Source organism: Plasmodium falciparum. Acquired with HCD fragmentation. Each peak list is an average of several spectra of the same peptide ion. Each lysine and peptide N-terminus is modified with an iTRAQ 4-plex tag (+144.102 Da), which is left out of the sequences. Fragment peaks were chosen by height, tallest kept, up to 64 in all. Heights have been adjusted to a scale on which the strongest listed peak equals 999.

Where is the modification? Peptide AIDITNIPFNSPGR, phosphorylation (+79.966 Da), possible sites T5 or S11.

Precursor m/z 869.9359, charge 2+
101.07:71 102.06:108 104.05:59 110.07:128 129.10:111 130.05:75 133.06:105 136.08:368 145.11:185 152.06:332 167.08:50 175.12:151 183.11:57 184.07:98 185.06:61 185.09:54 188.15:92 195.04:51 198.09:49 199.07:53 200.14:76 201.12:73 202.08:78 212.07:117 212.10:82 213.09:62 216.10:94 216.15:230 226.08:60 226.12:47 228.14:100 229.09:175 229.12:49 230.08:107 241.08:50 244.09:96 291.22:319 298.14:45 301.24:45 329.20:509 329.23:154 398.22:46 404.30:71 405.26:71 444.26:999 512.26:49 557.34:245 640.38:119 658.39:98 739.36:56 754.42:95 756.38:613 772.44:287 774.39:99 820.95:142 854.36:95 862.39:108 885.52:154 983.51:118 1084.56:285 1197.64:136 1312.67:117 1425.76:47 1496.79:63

The modification is located at S11, i.e. AIDITNIPFNS[+79.9663]PGR. S11 accounts for b(5) at 658.39, b(6) at 772.44 and b(7) at 885.52, which T5 cannot do.

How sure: 99%
Matched peaks: 175.12: y(1), 329.20: y(3), 854.36: y(7), 216.15: b(1), 329.23: b(2), 444.26: b(3), 557.34: b(4), 658.39: b(5), 772.44: b(6), 885.52: b(7), 398.22: y(4)-H3PO4, 512.26: y(5)-H3PO4, 756.38: y(7)-H3PO4, 983.51: y(9)-H3PO4, 1084.56: y(10)-H3PO4, 1197.64: y(11)-H3PO4, 1425.76: y(13)-H3PO4, 640.38: b(5)-H2O, 754.42: b(6)-H2O, 188.15: a(1), 301.24: a(2), 820.95: p-H3PO4²⁺, 198.09: internal TN-H2O, 200.14: internal NI-CO, 201.12: internal ID-CO, 216.10: internal TN, 228.14: internal NI, 229.12: internal ID, 145.11: cleaved tag